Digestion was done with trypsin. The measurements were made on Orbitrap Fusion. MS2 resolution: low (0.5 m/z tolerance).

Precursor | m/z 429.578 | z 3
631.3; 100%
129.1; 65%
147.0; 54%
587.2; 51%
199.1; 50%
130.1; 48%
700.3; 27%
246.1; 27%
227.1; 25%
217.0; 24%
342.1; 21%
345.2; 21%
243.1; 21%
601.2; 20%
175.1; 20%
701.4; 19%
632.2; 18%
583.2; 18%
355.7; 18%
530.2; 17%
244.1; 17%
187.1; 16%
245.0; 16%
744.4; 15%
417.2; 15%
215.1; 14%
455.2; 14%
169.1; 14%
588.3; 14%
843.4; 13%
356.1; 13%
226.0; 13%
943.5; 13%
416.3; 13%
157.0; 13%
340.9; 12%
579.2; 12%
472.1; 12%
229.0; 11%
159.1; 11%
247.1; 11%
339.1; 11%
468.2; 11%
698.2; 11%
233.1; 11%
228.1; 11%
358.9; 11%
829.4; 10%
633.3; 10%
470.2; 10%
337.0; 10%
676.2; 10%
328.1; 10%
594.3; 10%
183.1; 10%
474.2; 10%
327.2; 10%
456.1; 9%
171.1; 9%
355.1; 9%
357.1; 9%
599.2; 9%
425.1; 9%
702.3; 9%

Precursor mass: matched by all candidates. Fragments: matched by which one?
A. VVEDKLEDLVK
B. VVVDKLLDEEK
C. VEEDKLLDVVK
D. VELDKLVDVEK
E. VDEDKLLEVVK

VDEDKLLEVVK, choice E. How many b and y ions does each candidate match? 7 for A, 5 for B, 8 for C, 7 for D and 10 for E.

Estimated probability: 99%
Fragment ions:
| m/z | ion |
|---|---|
| 129.1 | y(1)-H2O+ |
| 147.0 | y(1)+ |
| 187.1 | a(2)+ |
| 215.1 | b(2)+ |
| 246.1 | y(2)+ |
| 327.2 | y(3)-H2O+ |
| 328.1 | y(3)-NH3+ |
| 345.2 | y(3)+ |
| 472.1 | y(8)++ or b(8)++ |
| 474.2 | y(4)+ |
| 587.2 | b(5)+ or y(5)+ |
| 594.3 | y(10)++ |
| 700.3 | b(6)+ or y(6)+ |
| 943.5 | y(8)+ |